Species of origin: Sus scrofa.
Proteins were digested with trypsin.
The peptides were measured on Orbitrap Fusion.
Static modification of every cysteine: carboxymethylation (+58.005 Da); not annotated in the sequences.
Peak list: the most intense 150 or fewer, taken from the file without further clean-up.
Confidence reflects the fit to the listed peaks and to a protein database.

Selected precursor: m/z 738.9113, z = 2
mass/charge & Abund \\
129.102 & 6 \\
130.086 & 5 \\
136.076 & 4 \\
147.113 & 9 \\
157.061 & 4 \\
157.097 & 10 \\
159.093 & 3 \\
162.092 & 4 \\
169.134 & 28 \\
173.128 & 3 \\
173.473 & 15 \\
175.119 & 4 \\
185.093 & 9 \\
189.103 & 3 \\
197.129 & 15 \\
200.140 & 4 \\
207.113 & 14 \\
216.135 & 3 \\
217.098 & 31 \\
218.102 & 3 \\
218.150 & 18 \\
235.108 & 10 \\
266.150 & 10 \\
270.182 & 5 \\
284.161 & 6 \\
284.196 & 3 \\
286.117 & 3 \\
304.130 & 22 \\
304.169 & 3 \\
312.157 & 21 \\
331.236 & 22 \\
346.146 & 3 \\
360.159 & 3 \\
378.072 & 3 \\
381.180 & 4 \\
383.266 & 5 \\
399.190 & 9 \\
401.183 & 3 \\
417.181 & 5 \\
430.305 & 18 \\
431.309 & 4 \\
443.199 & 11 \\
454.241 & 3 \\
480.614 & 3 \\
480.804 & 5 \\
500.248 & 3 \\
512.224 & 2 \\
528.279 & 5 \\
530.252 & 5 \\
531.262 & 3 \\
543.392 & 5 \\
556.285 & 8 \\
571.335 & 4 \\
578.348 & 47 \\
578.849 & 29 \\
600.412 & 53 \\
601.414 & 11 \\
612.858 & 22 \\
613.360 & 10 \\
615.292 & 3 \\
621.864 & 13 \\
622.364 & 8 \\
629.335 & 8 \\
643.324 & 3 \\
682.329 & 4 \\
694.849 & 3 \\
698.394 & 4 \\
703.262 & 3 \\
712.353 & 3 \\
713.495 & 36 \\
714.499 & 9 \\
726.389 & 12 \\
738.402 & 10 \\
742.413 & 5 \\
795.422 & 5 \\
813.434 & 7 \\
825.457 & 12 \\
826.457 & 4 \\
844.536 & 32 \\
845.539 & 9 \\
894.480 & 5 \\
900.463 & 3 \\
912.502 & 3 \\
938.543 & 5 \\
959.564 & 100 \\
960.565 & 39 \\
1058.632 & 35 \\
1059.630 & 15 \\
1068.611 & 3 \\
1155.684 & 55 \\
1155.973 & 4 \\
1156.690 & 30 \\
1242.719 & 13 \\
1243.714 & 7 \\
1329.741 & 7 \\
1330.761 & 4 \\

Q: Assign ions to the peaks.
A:
y1-H2O: 129.102
y1-NH3: 130.086
y1: 147.113
SP-CO internal: 157.097
PV-CO internal: 169.134
SP internal: 185.093
PV internal: 197.129
y2-H2O: 200.140
a2: 207.113
b2-H2O: 217.098
b2-H2O isotope: 218.102
y2: 218.150
b2: 235.108
SPV-H2O internal: 266.150
GIV internal: 270.182
SPV internal: 284.161
LGI internal: 284.196
b3-H2O: 304.130
PVD internal: 312.157
y3: 331.236
VDM internal: 346.146
DML internal: 360.159
LGIV internal: 383.266
SPVD internal: 399.190
b4-H2O: 401.183
DMLG internal: 417.181
y4: 430.305
y4 isotope: 431.309
PVDM internal: 443.199
b5-H2O: 500.248
y5: 543.392
PVDML internal: 556.285
y11++: 578.348
y11++ isotope: 578.849
y6: 600.412
y6 isotope: 601.414
y12-H2O++: 612.858
y12-H2O++ isotope: 613.360
y12++: 621.864
y12++ isotope: 622.364
y7: 713.495
y7 isotope: 714.499
y8: 844.536
y8 isotope: 845.539
y9: 959.564
y9 isotope: 960.565
y10: 1058.632
y10 isotope: 1059.630
y11: 1155.684
y11 isotope: 1156.690
y12: 1242.719
y12 isotope: 1243.714
y13: 1329.741

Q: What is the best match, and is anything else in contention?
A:
- FSSPVDMLGIVLAK: high, 99%